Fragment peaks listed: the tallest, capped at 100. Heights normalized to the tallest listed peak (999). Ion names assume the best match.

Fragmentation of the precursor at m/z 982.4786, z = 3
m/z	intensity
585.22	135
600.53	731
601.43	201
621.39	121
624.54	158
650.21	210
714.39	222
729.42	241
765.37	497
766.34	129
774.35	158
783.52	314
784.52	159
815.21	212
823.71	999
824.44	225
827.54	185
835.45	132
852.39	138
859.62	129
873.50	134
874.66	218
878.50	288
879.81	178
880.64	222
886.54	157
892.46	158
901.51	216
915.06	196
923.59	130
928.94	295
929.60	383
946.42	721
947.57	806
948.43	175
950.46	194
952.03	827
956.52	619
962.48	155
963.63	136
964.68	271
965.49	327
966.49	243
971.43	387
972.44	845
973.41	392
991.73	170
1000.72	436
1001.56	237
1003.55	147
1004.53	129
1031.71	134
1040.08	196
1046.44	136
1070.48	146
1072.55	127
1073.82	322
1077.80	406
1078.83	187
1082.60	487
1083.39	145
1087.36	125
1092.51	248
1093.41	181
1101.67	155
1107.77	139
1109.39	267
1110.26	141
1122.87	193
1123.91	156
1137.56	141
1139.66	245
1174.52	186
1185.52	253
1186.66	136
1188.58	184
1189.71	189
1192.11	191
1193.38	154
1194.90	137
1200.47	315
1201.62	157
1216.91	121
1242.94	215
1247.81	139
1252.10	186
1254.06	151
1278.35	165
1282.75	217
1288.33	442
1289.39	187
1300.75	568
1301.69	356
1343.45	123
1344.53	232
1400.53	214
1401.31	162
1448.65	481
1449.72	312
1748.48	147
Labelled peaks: 823.71: y14(2+), 972.44: y8, 600.53: y5, 946.42: b9, 1300.75: b13, 765.37: b8-H2O, 1000.72: y18(2+), 973.41: y8 isotope, 1301.69: b13 isotope, 783.52: b8, 1109.39: b21(2+), 1185.52: y10, 729.42: y6, 1400.53: b26(2+), 601.43: y5 isotope, 784.52: b8 isotope, 1003.55: b10, 1186.66: y10 isotope, 923.59: y16(2+), 766.34: b8-H2O isotope, 1343.45: b25(2+)
Sequences that fit:
#1 VGLLDADVYGPSLPTMMNVNEEPELNK (90%)
Modifications: none | Mass error: -2.0 ppm | Matched intensity: 31% | Bonds covered: 11 of 26 | Neutral mass: 2944.414 Da

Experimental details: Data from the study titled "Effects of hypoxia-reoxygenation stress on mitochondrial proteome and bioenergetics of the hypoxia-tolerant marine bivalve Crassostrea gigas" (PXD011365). Source organism: Magallana gigas. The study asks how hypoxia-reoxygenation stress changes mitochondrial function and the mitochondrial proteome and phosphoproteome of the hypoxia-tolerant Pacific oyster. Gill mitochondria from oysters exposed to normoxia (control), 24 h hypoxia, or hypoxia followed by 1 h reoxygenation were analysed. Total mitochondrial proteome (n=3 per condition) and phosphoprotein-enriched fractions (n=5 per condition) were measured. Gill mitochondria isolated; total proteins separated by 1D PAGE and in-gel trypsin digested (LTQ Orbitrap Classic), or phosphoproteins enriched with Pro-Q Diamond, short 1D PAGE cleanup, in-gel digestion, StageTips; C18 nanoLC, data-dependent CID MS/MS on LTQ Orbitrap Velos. The sample: material: gill mitochondria; extract: phosphoprotein-enriched mitochondrial proteins. Enzyme used for proteolysis: trypsin. Expect fragment mass errors of up to 0.5 m/z.